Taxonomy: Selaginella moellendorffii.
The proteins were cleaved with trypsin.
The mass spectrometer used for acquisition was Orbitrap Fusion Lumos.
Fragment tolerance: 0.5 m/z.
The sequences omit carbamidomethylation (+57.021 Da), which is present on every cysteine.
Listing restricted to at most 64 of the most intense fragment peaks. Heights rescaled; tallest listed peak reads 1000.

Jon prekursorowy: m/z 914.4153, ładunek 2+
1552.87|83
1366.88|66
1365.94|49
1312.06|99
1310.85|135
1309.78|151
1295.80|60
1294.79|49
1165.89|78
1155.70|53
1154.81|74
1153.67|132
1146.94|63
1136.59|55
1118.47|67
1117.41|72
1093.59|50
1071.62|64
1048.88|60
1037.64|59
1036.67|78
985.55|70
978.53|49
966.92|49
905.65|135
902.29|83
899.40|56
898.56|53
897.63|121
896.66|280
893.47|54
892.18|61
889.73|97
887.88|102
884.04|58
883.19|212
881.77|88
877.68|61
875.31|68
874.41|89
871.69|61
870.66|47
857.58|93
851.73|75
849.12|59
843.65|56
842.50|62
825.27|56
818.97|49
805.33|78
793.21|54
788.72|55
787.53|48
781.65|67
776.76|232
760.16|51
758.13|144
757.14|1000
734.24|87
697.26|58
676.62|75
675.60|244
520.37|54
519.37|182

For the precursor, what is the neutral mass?
1826.816 Da, where the mass equals 2 times (m/z − 1.00728).

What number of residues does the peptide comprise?
15 residues in total.

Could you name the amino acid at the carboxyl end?
The residue is arginine (R).

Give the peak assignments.
519.37 = y4, 520.37 = y4 isotope, 675.60 = y6, 676.62 = y6 isotope, 776.76 = y13++, 905.65 = precursor-H2O++, 1153.67 = b9, 1154.81 = b9 isotope, 1294.79 = y11, 1309.78 = b11, 1310.85 = b11 isotope

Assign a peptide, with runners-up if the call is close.
YLWAEEDM[Oxidation]VGVSQER [99%]

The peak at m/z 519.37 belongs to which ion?
Peak m/z 519.37 -> y4: the last 4 residues (SQER), charge 1+.

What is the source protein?
Uncharacterized protein (SELMODRAFT_172683, D8RMF4), residues 19 to 33; number of other genes with the same peptide: 1.

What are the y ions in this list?
y4, y6, y11 and y13.

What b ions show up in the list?
b9 and b11.